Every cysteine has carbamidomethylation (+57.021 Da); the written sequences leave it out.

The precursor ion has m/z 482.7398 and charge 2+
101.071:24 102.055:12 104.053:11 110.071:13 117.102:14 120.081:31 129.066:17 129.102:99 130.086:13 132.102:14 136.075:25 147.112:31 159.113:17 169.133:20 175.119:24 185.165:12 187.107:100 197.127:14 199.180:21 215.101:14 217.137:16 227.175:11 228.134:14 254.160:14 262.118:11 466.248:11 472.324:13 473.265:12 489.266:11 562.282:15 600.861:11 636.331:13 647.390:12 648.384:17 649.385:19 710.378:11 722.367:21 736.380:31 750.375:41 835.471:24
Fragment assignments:
mz,ion
187.107,a2
129.102,y1-H2O
750.375,y6
120.081,imm(F)
147.112,y1
215.101,b2
636.331,y5
130.086,y1-NH3
102.055,imm(E)
489.266,y4
Possible identities:
#1 DVNFNVEK: firm, 99%
Modifications: none; Monoisotopic mass: 963.4662 Da; Precursor mass error: -1.2 ppm; Explained intensity: 43%; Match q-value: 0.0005; Observed mass: 963.465 Da; Order taken from the database: D1-V2, N5-E7

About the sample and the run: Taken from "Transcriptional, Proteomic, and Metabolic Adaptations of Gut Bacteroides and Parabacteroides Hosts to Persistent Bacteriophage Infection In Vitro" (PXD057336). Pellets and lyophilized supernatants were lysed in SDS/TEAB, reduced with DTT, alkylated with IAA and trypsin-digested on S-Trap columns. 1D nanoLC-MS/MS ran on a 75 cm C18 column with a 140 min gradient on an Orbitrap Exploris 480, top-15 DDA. The digestion used trypsin. Mass spectrometer Orbitrap Exploris 480, fragmentation HCD.